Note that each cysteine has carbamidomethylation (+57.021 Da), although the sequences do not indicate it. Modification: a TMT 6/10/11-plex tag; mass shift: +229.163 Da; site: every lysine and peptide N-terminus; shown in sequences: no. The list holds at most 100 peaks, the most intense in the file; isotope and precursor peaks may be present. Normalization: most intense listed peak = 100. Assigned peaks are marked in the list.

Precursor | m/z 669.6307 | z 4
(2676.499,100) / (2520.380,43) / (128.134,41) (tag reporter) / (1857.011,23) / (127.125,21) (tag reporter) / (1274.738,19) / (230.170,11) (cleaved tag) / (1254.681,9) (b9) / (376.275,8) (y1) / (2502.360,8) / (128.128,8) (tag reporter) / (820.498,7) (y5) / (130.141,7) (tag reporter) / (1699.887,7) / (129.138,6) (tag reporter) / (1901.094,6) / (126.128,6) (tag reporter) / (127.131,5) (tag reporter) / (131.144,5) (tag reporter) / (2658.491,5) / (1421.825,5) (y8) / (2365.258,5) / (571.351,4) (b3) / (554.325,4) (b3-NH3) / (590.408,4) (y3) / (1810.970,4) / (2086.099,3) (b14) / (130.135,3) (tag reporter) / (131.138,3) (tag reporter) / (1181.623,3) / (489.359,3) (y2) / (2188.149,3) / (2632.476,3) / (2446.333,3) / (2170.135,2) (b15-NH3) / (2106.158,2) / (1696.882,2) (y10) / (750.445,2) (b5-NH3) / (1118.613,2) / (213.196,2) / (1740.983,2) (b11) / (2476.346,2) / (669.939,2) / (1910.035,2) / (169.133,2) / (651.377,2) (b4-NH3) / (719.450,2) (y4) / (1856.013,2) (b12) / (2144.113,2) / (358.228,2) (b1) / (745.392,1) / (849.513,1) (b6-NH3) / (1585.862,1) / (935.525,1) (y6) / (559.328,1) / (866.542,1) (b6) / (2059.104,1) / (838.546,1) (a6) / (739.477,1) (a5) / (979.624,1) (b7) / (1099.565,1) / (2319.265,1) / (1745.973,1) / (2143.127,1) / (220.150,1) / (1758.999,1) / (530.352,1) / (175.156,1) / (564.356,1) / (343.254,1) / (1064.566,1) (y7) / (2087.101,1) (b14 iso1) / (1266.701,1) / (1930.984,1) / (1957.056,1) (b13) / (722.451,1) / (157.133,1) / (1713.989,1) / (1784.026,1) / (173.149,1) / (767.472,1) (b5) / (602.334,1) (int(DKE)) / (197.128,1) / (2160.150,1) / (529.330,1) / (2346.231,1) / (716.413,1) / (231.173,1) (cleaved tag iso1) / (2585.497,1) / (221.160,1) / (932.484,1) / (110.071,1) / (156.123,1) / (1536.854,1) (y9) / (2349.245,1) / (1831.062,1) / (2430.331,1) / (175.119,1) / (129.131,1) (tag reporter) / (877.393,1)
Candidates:
  QGRPVVICDKEDTETIK [0.99]
PTMs: only the fixed ones | Calculated mass: 2674.4932 Da | Error: +0.2 ppm | Bonds covered: 14 of 16 | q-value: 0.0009 | Organism: Homo sapiens | Precursor neutral mass: 2674.494 Da

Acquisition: The sample under study is from Homo sapiens. Experimental condition: material: esophageal biopsy; multiplexed: Barrett's esophagus, paired adjacent normal and non-Barrett's control biopsies. Digested with trypsin. The experiment used Q Exactive HF-X as its mass spectrometer. Fragments with a clear isotope pattern were recalculated as singly charged ions.